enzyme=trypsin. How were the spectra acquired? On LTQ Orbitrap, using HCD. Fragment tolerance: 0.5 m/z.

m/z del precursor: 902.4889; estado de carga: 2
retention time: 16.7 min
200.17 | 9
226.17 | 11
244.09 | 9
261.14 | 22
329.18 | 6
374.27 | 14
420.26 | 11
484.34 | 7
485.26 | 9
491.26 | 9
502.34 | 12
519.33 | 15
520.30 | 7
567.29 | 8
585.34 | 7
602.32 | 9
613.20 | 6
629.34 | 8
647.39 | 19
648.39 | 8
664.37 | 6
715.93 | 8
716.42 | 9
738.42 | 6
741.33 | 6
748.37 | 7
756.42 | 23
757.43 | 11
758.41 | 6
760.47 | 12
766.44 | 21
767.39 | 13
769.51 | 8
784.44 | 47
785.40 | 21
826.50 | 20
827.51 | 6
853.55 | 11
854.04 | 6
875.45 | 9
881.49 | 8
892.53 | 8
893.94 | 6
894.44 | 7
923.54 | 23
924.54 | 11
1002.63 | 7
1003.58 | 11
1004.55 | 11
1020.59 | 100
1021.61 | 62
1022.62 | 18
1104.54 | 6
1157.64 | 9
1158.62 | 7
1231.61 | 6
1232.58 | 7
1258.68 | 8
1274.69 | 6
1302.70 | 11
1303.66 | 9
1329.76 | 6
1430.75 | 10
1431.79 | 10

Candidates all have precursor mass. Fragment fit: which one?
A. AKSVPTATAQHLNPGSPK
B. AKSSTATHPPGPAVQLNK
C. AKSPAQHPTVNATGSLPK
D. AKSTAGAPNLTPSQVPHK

Result: B, AKSSTATHPPGPAVQLNK.

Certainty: 99%
Interpreted peaks: b2 200.17, y2-NH3 244.09, y2 261.14, y3 or b4 374.27, y4-H2O 484.34, y4-NH3 485.26, y4 502.34, b13++ 602.32, b7-H2O 629.34, b7 647.39, b7 M+1 648.39, a8 756.42, b8-H2O 766.44, y7 769.51, b8 784.44, b8 M+1 785.40, y8 826.50, y8 M+1 827.51, b9 881.49, y9 923.54, y9 M+1 924.54, y10-H2O 1002.63, y10-NH3 1003.58, y10 1020.59, y10 M+1 1021.61, a12 1104.54, y11 1157.64, y11 M+1 1158.62, y12 1258.68, a14 1274.69, b14 1302.70, b14 M+1 1303.66, y13 1329.76, b15 or y14 1430.75